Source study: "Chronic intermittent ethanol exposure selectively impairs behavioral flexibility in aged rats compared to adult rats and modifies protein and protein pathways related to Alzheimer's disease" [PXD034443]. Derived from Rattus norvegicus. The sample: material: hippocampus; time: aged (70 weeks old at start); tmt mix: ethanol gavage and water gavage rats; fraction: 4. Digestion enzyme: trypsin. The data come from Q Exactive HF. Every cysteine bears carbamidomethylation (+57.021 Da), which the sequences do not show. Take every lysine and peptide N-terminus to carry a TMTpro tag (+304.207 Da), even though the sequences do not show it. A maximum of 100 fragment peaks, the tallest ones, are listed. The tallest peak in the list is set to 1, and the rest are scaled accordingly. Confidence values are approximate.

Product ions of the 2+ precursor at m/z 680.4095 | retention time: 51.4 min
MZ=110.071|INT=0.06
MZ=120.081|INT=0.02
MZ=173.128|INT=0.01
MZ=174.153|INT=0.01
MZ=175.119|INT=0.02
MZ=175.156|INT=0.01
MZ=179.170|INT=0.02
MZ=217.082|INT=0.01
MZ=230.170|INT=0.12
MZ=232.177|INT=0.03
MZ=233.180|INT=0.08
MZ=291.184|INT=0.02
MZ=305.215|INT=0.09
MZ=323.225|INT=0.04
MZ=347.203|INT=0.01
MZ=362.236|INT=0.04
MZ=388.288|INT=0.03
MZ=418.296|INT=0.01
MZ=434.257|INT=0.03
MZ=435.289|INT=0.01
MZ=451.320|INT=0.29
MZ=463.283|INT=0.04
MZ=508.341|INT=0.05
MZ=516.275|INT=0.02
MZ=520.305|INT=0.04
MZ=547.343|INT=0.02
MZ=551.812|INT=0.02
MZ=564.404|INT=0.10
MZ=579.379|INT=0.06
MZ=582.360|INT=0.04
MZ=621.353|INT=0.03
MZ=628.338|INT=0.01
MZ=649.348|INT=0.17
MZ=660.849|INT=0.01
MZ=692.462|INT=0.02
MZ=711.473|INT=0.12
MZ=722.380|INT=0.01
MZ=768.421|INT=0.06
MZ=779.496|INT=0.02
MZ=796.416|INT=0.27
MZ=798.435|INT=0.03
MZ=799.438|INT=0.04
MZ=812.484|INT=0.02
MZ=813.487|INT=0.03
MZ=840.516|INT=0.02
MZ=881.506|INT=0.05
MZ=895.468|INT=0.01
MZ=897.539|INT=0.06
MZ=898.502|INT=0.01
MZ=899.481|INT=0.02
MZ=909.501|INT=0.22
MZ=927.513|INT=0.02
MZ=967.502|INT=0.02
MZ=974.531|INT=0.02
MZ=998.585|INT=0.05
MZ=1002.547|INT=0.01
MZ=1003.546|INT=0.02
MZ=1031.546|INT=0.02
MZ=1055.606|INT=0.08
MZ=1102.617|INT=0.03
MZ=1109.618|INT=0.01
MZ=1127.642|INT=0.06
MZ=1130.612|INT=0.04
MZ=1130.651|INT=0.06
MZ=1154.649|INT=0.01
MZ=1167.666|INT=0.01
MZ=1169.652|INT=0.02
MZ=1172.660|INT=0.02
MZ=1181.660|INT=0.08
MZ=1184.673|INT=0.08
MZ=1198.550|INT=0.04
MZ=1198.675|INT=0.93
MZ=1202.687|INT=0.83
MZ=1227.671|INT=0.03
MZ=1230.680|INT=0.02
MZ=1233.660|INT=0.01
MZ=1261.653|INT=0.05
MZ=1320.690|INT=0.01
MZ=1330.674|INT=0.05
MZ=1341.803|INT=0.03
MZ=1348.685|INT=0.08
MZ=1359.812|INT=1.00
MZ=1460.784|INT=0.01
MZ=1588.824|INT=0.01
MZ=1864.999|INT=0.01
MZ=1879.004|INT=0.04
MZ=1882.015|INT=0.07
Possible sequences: {"GTGEFIK": 0.99}
Monoisotopic mass: 1358.8055 Da; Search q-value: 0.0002; Protein's organism: Rattus norvegicus; Measured neutral mass: 1358.804 Da
Ions assigned: 451.320 (y1+); 564.404 (y2+); 711.473 (y3+); 840.516 (y4+); 897.539 (y5+); 998.585 (y6+); 362.236 (b1+); 463.283 (b2+); 520.305 (b3+); 649.348 (b4+); 796.416 (b5+); 909.501 (b6+); 435.289 (a2+); 621.353 (a4+); 768.421 (a5+); 881.506 (a6+); 1359.812 (precursor+); 120.081 (immonium F); 305.215 (whole tag)